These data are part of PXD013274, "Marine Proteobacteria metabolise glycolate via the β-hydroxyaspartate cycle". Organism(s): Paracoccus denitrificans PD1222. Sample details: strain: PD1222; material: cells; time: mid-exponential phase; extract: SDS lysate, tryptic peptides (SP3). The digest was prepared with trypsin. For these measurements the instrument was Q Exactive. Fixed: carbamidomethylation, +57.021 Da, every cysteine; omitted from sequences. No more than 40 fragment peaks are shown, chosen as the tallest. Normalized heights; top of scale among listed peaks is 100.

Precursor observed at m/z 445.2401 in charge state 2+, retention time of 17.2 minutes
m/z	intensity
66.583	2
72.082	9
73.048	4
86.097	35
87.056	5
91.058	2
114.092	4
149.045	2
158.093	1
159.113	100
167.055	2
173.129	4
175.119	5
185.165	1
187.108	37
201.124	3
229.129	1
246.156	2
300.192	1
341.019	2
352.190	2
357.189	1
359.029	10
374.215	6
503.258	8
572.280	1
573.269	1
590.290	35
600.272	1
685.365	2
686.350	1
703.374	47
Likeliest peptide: SVLSEQAR (confidence 99%)
Modified residues: none | Molecular formula: C36H64N12O14 | Calculated mass: 888.4665 Da | Cleavages seen: 6 of 7 | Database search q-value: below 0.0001 | Taxon: Paracoccus denitrificans | Neutral mass: 888.466 Da
Explained peaks: y1 (175.119), y2 (246.156), y3 (374.215), y4 (503.258), y5 (590.290), y6 (703.374), y6++ (352.190), b2 (187.108), b3 (300.192), y1-NH3 (158.093), y2-NH3 (229.129), y3-NH3 (357.189), y5-H2O (572.280), y5-NH3 (573.269), y6-H2O (685.365), y6-NH3 (686.350), a2 (159.113), internal LS-CO (173.129), internal LS (201.124), imm(V) (72.082), imm(L/I) (86.097)